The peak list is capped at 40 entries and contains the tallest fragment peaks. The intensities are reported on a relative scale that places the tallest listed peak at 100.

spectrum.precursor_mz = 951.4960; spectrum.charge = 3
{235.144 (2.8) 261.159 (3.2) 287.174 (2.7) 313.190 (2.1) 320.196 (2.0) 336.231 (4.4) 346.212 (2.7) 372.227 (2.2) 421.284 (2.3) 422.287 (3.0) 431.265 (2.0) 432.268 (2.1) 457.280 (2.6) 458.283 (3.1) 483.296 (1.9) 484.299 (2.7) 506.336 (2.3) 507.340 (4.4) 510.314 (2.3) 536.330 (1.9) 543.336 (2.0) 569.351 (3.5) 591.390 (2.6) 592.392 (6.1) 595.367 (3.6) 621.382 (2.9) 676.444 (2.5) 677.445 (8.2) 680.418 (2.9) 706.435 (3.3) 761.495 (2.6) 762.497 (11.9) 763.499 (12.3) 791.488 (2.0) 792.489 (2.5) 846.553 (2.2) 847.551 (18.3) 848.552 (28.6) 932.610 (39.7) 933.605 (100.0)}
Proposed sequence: ALKDEEKMELQEIQLKEAKHIAEE [tentative]
Neutral mass: 2851.466 Da
Fragment annotation: no ion series assigned

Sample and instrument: The sample material stems from Homo sapiens. Experimental condition: material: blood serum; clinical group: healthy; extract: endogenous peptides (below 10 kDa ultrafiltrate, C18 desalted). Data were acquired on peptides that had not been treated with a protease. Measurements were performed with Q Exactive HF as the instrument.